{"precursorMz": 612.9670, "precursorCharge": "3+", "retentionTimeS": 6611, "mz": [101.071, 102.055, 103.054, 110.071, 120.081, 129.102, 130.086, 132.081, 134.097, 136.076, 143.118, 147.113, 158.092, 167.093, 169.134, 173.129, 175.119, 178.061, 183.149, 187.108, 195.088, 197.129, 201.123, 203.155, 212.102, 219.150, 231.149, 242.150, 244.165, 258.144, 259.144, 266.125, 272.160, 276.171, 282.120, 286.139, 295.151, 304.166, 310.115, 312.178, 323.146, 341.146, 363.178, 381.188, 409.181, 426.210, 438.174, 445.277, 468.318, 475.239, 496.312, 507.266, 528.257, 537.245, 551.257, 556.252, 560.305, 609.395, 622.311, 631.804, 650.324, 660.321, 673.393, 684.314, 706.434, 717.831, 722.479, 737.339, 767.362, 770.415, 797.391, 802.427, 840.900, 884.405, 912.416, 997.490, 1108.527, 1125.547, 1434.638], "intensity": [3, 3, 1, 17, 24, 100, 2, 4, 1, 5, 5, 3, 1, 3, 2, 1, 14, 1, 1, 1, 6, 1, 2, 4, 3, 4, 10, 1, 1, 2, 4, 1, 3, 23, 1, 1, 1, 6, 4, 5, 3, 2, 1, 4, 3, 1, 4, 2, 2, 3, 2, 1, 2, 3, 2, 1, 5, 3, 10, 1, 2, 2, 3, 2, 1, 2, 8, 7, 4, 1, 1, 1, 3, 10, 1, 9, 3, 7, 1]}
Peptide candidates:
1) [+57.0215]-VFVDGHQLFDFYHR, good
Modified residues: carbamidomethylation on the N-terminus
Molecular formula: C87H117N23O22
Monoisotopic mass: 1835.8744 Da
Matched intensity: 71%
Cleavages seen: 13 of 13
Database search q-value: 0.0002
Residues whose order the peaks leave open: none
Fragment ions: 101.071 imm. Q, 110.071 imm. H, 120.081 imm. F, 129.102 a1+, 136.076 imm. Y, 158.092 y1-NH3+, 167.093 internal GH-CO, 175.119 y1+, 195.088 internal GH, 242.150 internal QL, 266.125 internal HQ, 276.171 a2+, 295.151 y2-NH3+, 304.166 b2+, 310.115 internal DGH, 312.178 y2+, 323.146 internal GHQ, 409.181 internal VDGH, 438.174 internal DGHQ, 475.239 y3+, 622.311 y4+, 631.804 y9++, 660.321 y10++, 717.831 y11++, 737.339 y5+, 767.362 y12++, 840.900 y13++, 884.405 y6+, 997.490 y7+, 1108.527 y8-NH3+, 1125.547 y8+

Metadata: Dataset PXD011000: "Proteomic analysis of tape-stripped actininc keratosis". The biological material was derived from Homo sapiens. Sample conditions: material: skin stratum corneum (tape strip); clinical group: actinic keratosis lesion. Peptides were produced with trypsin as the protease. The mass spectrometer used was Q Exactive, with HCD as the fragmentation method.